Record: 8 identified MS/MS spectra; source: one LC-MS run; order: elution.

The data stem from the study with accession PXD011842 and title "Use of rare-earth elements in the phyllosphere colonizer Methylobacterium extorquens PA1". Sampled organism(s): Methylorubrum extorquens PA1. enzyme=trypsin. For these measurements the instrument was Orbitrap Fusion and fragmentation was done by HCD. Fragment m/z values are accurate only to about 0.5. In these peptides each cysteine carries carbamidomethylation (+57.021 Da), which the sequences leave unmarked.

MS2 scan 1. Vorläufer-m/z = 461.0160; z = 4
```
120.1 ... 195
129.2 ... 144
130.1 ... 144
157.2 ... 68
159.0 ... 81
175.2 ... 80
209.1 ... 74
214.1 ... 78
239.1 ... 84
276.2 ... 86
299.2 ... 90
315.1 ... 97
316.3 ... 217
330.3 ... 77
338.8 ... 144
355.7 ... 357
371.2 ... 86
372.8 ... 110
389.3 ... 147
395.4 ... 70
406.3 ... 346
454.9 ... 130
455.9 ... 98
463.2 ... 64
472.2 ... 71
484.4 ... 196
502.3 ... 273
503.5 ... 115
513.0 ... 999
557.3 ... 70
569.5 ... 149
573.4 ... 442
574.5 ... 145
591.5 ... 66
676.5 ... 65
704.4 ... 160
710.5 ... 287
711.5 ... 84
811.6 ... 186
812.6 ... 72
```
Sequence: LKEWFLGGVTHALLTR, 0.99
Observed mass: 1840.035 Da
Fragment matches:
```
120.1 ... 195 = immonium F
129.2 ... 144 = ?
130.1 ... 144 = ?
157.2 ... 68 = y1-H2O
159.0 ... 81 = ?
175.2 ... 80 = y1
209.1 ... 74 = ?
214.1 ... 78 = a2
239.1 ... 84 = ?
276.2 ... 86 = y2
299.2 ... 90 = ?
315.1 ... 97 = ?
316.3 ... 217 = ?
330.3 ... 77 = ?
338.8 ... 144 = ?
355.7 ... 357 = y6++
371.2 ... 86 = ?
372.8 ... 110 = ?
389.3 ... 147 = y3
395.4 ... 70 = ?
406.3 ... 346 = y7++
454.9 ... 130 = ?
455.9 ... 98 = ?
463.2 ... 64 = ?
472.2 ... 71 = ?
484.4 ... 196 = y9++
502.3 ... 273 = y4
503.5 ... 115 = y4 M+1
513.0 ... 999 = y10++
557.3 ... 70 = b4
569.5 ... 149 = y11++
573.4 ... 442 = y5
574.5 ... 145 = y5 M+1
591.5 ... 66 = ?
676.5 ... 65 = a5
704.4 ... 160 = b5
710.5 ... 287 = y6
711.5 ... 84 = y6 M+1
811.6 ... 186 = y7
812.6 ... 72 = y7 M+1
```

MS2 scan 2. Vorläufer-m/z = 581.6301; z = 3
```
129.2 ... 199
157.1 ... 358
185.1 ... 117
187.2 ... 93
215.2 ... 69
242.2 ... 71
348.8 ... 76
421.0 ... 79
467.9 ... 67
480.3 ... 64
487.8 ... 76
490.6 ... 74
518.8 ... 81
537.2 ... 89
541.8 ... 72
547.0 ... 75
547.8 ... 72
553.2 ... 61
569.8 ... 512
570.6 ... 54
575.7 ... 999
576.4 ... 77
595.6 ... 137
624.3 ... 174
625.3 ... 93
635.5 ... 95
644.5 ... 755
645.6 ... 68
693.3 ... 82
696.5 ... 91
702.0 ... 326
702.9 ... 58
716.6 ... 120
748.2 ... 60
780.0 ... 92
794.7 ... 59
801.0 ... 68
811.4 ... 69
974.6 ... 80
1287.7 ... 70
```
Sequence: ALGVDPTDYDFKVFR, 0.99
Observed mass: 1741.868 Da
Fragment matches:
```
129.2 ... 199 = ?
157.1 ... 358 = a2 or y1-H2O
185.1 ... 117 = b2
187.2 ... 93 = ?
215.2 ... 69 = ?
242.2 ... 71 = b3
348.8 ... 76 = y5++
421.0 ... 79 = ?
467.9 ... 67 = ?
480.3 ... 64 = ?
487.8 ... 76 = y7++
490.6 ... 74 = ?
518.8 ... 81 = ?
537.2 ... 89 = ?
541.8 ... 72 = ?
547.0 ... 75 = ?
547.8 ... 72 = ?
553.2 ... 61 = b6
569.8 ... 512 = ?
570.6 ... 54 = ?
575.7 ... 999 = p-H2O+++
576.4 ... 77 = ?
595.6 ... 137 = y9++
624.3 ... 174 = ?
625.3 ... 93 = ?
635.5 ... 95 = y10-H2O++
644.5 ... 755 = y10++
645.6 ... 68 = ?
693.3 ... 82 = y11-H2O++ or y11-NH3++
696.5 ... 91 = y5
702.0 ... 326 = y11++
702.9 ... 58 = ?
716.6 ... 120 = ?
748.2 ... 60 = ?
780.0 ... 92 = y13++
794.7 ... 59 = ?
801.0 ... 68 = ?
811.4 ... 69 = y6
974.6 ... 80 = y7
1287.7 ... 70 = y10
```

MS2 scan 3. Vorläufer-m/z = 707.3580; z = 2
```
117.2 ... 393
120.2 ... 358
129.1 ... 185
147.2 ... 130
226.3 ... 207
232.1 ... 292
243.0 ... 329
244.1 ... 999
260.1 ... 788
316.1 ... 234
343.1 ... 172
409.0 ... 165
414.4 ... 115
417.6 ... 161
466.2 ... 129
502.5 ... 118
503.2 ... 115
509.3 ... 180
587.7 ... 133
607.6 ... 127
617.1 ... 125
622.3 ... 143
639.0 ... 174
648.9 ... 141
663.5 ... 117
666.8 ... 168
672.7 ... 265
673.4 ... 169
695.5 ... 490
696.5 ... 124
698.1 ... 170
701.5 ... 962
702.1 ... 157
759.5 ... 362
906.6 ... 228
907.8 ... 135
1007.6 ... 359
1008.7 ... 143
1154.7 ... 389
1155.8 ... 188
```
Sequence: VCFTFSESLVPK, 0.99
Observed mass: 1412.701 Da
Fragment matches:
```
117.2 ... 393 = ?
120.2 ... 358 = immonium F
129.1 ... 185 = y1-H2O
147.2 ... 130 = y1
226.3 ... 207 = y2-H2O
232.1 ... 292 = a2
243.0 ... 329 = ?
244.1 ... 999 = y2
260.1 ... 788 = b2
316.1 ... 234 = ?
343.1 ... 172 = y3
409.0 ... 165 = ?
414.4 ... 115 = ?
417.6 ... 161 = ?
466.2 ... 129 = ?
502.5 ... 118 = ?
503.2 ... 115 = ?
509.3 ... 180 = ?
587.7 ... 133 = ?
607.6 ... 127 = ?
617.1 ... 125 = ?
622.3 ... 143 = ?
639.0 ... 174 = ?
648.9 ... 141 = ?
663.5 ... 117 = ?
666.8 ... 168 = ?
672.7 ... 265 = y6
673.4 ... 169 = ?
695.5 ... 490 = ?
696.5 ... 124 = ?
698.1 ... 170 = ?
701.5 ... 962 = ?
702.1 ... 157 = ?
759.5 ... 362 = y7
906.6 ... 228 = y8
907.8 ... 135 = y8 M+1
1007.6 ... 359 = y9
1008.7 ... 143 = y9 M+1
1154.7 ... 389 = y10
1155.8 ... 188 = y10 M+1
```

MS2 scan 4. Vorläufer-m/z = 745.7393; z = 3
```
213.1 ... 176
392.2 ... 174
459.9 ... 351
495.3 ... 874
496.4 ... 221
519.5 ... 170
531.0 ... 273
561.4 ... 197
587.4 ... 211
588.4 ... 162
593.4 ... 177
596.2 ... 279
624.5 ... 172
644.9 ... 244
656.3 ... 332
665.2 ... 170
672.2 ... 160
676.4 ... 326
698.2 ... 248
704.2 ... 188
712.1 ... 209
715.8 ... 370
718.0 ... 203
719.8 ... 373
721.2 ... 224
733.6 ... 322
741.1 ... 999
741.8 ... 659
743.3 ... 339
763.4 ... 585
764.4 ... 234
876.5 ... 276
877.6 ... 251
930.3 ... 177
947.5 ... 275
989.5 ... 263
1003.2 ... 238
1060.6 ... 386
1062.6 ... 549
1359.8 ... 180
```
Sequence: LGPDHTLALAALGEISDTALTR, 0.90
Observed mass: 2234.196 Da
Fragment matches:
```
213.1 ... 176 = ?
392.2 ... 174 = ?
459.9 ... 351 = b9++
495.3 ... 874 = b10++
496.4 ... 221 = ?
519.5 ... 170 = ?
531.0 ... 273 = b11++
561.4 ... 197 = y5
587.4 ... 211 = b12++
588.4 ... 162 = ?
593.4 ... 177 = a6
596.2 ... 279 = ?
624.5 ... 172 = ?
644.9 ... 244 = ?
656.3 ... 332 = ?
665.2 ... 170 = ?
672.2 ... 160 = ?
676.4 ... 326 = y6
698.2 ... 248 = ?
704.2 ... 188 = ?
712.1 ... 209 = ?
715.8 ... 370 = y14++
718.0 ... 203 = ?
719.8 ... 373 = ?
721.2 ... 224 = ?
733.6 ... 322 = ?
741.1 ... 999 = ?
741.8 ... 659 = ?
743.3 ... 339 = ?
763.4 ... 585 = y7
764.4 ... 234 = y7 M+1
876.5 ... 276 = y8
877.6 ... 251 = ?
930.3 ... 177 = ?
947.5 ... 275 = ?
989.5 ... 263 = b10
1003.2 ... 238 = ?
1060.6 ... 386 = b11
1062.6 ... 549 = y10
1359.8 ... 180 = b14
```

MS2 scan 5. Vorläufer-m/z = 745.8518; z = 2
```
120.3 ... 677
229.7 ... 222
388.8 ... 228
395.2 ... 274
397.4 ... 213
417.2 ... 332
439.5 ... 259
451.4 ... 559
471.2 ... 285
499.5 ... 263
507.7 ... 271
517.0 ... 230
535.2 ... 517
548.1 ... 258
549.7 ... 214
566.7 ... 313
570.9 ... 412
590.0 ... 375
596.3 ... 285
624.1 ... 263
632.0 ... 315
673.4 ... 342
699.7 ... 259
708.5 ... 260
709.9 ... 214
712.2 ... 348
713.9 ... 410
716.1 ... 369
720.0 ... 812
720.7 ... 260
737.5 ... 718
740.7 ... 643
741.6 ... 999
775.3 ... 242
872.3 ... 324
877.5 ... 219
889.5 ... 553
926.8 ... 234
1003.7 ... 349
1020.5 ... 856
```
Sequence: [Gln->pyro-Glu]-QVLFMNENDIER, 0.90
Observed mass: 1489.689 Da
Fragment matches:
```
120.3 ... 677 = immonium F
229.7 ... 222 = ?
388.8 ... 228 = ?
395.2 ... 274 = ?
397.4 ... 213 = ?
417.2 ... 332 = y3
439.5 ... 259 = ?
451.4 ... 559 = ?
471.2 ... 285 = b4
499.5 ... 263 = ?
507.7 ... 271 = ?
517.0 ... 230 = ?
535.2 ... 517 = ?
548.1 ... 258 = ?
549.7 ... 214 = ?
566.7 ... 313 = ?
570.9 ... 412 = ?
590.0 ... 375 = ?
596.3 ... 285 = ?
624.1 ... 263 = ?
632.0 ... 315 = ?
673.4 ... 342 = ?
699.7 ... 259 = ?
708.5 ... 260 = ?
709.9 ... 214 = ?
712.2 ... 348 = ?
713.9 ... 410 = ?
716.1 ... 369 = b6
720.0 ... 812 = ?
720.7 ... 260 = ?
737.5 ... 718 = ?
740.7 ... 643 = ?
741.6 ... 999 = ?
775.3 ... 242 = y6
872.3 ... 324 = ?
877.5 ... 219 = ?
889.5 ... 553 = y7
926.8 ... 234 = ?
1003.7 ... 349 = ?
1020.5 ... 856 = y8
```

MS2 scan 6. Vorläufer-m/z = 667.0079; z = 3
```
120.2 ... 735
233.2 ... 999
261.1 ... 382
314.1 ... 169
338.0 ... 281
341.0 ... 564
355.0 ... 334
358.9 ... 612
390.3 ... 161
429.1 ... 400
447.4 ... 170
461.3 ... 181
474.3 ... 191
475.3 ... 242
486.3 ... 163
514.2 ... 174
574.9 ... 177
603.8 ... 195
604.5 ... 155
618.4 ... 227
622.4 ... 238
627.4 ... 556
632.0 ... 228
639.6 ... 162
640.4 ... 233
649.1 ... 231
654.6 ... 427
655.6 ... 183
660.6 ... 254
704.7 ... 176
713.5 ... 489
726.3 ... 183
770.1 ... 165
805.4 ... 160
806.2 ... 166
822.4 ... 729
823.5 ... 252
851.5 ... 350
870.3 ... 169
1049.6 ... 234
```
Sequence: FLEALGDGFNISLFHYR, 0.99
Observed mass: 1998.002 Da
Fragment matches:
```
120.2 ... 735 = immonium F
233.2 ... 999 = a2
261.1 ... 382 = b2
314.1 ... 169 = ?
338.0 ... 281 = ?
341.0 ... 564 = ?
355.0 ... 334 = ?
358.9 ... 612 = ?
390.3 ... 161 = b3
429.1 ... 400 = ?
447.4 ... 170 = ?
461.3 ... 181 = b4
474.3 ... 191 = ?
475.3 ... 242 = y3
486.3 ... 163 = ?
514.2 ... 174 = ?
574.9 ... 177 = ?
603.8 ... 195 = ?
604.5 ... 155 = ?
618.4 ... 227 = y10-H2O++ or y16+++
622.4 ... 238 = y4
627.4 ... 556 = y10++
632.0 ... 228 = ?
639.6 ... 162 = ?
640.4 ... 233 = ?
649.1 ... 231 = ?
654.6 ... 427 = ?
655.6 ... 183 = ?
660.6 ... 254 = ?
704.7 ... 176 = ?
713.5 ... 489 = y12++
726.3 ... 183 = ?
770.1 ... 165 = y13++
805.4 ... 160 = y14++ or y6-NH3
806.2 ... 166 = ?
822.4 ... 729 = y6
823.5 ... 252 = y6 M+1
851.5 ... 350 = ?
870.3 ... 169 = y15++
1049.6 ... 234 = y8
```

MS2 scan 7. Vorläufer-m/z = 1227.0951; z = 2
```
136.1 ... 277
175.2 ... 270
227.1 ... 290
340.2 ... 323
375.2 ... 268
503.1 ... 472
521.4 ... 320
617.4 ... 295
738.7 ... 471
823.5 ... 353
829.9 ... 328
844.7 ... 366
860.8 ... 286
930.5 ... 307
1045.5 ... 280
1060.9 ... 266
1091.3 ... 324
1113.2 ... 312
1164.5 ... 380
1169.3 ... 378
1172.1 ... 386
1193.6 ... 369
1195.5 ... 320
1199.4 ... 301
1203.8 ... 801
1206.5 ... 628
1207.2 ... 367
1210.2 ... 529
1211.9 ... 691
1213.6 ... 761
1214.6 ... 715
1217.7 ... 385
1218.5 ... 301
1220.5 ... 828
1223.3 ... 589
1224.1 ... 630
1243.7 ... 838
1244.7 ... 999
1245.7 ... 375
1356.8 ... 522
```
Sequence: TGYAAGGGVEYALPTDSFLNFFR, 0.90
Observed mass: 2452.176 Da
Fragment matches:
```
136.1 ... 277 = immonium Y
175.2 ... 270 = y1
227.1 ... 290 = ?
340.2 ... 323 = ?
375.2 ... 268 = b4-H2O
503.1 ... 472 = ?
521.4 ... 320 = b6
617.4 ... 295 = b8-H2O
738.7 ... 471 = ?
823.5 ... 353 = ?
829.9 ... 328 = ?
844.7 ... 366 = ?
860.8 ... 286 = y14++
930.5 ... 307 = y7
1045.5 ... 280 = y8
1060.9 ... 266 = ?
1091.3 ... 324 = ?
1113.2 ... 312 = ?
1164.5 ... 380 = ?
1169.3 ... 378 = ?
1172.1 ... 386 = ?
1193.6 ... 369 = ?
1195.5 ... 320 = ?
1199.4 ... 301 = ?
1203.8 ... 801 = ?
1206.5 ... 628 = ?
1207.2 ... 367 = ?
1210.2 ... 529 = ?
1211.9 ... 691 = ?
1213.6 ... 761 = ?
1214.6 ... 715 = ?
1217.7 ... 385 = ?
1218.5 ... 301 = ?
1220.5 ... 828 = ?
1223.3 ... 589 = ?
1224.1 ... 630 = ?
1243.7 ... 838 = y10
1244.7 ... 999 = ?
1245.7 ... 375 = ?
1356.8 ... 522 = y11
```

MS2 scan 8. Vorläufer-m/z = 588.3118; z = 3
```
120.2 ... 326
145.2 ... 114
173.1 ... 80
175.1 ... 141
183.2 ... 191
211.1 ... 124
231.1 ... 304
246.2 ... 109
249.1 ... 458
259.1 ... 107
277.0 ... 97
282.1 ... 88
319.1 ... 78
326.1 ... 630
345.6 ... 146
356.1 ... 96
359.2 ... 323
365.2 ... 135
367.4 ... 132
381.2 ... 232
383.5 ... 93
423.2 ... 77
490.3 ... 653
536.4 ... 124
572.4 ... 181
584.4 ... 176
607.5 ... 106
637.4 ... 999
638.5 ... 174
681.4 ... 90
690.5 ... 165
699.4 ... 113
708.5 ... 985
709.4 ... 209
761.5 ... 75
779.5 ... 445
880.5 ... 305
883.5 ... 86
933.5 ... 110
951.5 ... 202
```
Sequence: EFPLDPLATAAFMLAR, 0.99
Observed mass: 1761.914 Da
Fragment matches:
```
120.2 ... 326 = immonium F
145.2 ... 114 = ?
173.1 ... 80 = ?
175.1 ... 141 = y1
183.2 ... 191 = ?
211.1 ... 124 = ?
231.1 ... 304 = ?
246.2 ... 109 = y2
249.1 ... 458 = a2
259.1 ... 107 = b2-H2O
277.0 ... 97 = b2
282.1 ... 88 = ?
319.1 ... 78 = y5++
326.1 ... 630 = ?
345.6 ... 146 = ?
356.1 ... 96 = ?
359.2 ... 323 = y3
365.2 ... 135 = ?
367.4 ... 132 = ?
381.2 ... 232 = ?
383.5 ... 93 = ?
423.2 ... 77 = ?
490.3 ... 653 = y4
536.4 ... 124 = ?
572.4 ... 181 = y11-H2O++
584.4 ... 176 = b5-H2O
607.5 ... 106 = ?
637.4 ... 999 = y5
638.5 ... 174 = y5 M+1
681.4 ... 90 = b6-H2O
690.5 ... 165 = y6-H2O
699.4 ... 113 = b6
708.5 ... 985 = y6
709.4 ... 209 = y6 M+1
761.5 ... 75 = y7-H2O
779.5 ... 445 = y7
880.5 ... 305 = y8
883.5 ... 86 = b8
933.5 ... 110 = y9-H2O
951.5 ... 202 = y9
```